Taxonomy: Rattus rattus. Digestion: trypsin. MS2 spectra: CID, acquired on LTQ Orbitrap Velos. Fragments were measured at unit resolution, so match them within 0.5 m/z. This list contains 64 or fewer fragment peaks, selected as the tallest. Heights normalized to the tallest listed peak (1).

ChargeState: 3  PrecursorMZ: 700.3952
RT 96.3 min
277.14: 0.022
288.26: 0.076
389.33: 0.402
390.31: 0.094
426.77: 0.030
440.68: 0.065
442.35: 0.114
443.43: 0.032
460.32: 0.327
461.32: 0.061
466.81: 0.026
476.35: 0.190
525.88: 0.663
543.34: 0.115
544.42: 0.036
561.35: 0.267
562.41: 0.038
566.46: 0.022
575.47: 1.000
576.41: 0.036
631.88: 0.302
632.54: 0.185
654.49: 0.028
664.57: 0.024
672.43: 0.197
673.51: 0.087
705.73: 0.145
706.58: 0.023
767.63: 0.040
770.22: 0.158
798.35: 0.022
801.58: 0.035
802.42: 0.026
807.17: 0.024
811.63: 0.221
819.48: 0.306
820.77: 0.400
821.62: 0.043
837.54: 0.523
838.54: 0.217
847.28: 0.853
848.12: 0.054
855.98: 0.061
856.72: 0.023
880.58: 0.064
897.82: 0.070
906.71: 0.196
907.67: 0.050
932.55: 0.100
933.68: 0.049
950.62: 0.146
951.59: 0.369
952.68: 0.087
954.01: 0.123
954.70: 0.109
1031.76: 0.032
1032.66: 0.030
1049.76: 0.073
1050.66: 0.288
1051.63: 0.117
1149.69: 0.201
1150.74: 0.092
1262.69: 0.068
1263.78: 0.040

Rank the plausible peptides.
* (itraq8)-TVM(ox)DLAVVLFETATLR (prob. 99%)

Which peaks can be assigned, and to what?
847.28 b13-H2O++ or y15++; 837.54 y7+; 389.33 y3+; 820.77 b12++; 951.59 b6+; 460.32 y4+; 819.48 y7-H2O+; 631.88 b9++; 1050.66 b7+; 561.35 y5+; 811.63 b12-H2O++; 838.54 y7+ isotope; 1149.69 b8+; 672.43 y6-H2O+; 906.71 b14++; 770.22 b11++; 950.62 y8+; 705.73 b10++; 954.01 b15-H2O++; 1051.63 b7+ isotope; 543.34 y5-H2O+; 442.35 y4-H2O+; 932.55 y8-H2O+; 390.31 y3+ isotope; 1150.74 b8+ isotope; 673.51 y6-H2O+ isotope; 952.68 b6+ isotope; 288.26 y2+; 1049.76 y9+; 1262.69 b9+; 880.58 b5+; 855.98 b13++; 461.32 y4+ isotope; 933.68 y8-H2O+ isotope; 1263.78 b9+ isotope; 562.41 y5+ isotope; 443.43 y4-H2O+ isotope; 466.81 y8-H2O++

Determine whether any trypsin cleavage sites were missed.
There are none.